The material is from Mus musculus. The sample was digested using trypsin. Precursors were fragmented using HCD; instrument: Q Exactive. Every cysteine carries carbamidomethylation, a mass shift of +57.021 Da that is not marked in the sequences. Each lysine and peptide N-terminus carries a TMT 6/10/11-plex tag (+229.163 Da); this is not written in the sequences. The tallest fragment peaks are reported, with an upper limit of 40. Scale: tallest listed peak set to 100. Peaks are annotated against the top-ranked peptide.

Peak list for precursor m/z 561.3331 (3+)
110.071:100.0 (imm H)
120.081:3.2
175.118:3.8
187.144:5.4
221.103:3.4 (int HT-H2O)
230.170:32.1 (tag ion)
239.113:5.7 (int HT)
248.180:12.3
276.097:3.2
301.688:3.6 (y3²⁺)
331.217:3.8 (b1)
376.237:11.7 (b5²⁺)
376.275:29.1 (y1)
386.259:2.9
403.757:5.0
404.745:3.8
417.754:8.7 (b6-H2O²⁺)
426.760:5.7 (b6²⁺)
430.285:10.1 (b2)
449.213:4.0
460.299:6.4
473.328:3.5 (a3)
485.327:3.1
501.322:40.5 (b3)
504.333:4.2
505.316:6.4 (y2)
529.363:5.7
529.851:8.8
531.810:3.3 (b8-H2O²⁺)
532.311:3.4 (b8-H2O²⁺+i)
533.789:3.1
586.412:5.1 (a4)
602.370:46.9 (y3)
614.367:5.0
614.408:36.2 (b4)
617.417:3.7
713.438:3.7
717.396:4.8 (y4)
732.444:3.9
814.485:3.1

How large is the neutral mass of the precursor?
Using (m/z − 1.00728) × 3, the mass is 1680.977 Da.

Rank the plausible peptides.
TVAIHTLDPEK
Probability: 99%

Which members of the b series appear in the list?
b1, b2, b3, b4, b5 and b6.

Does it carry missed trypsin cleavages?
Zero.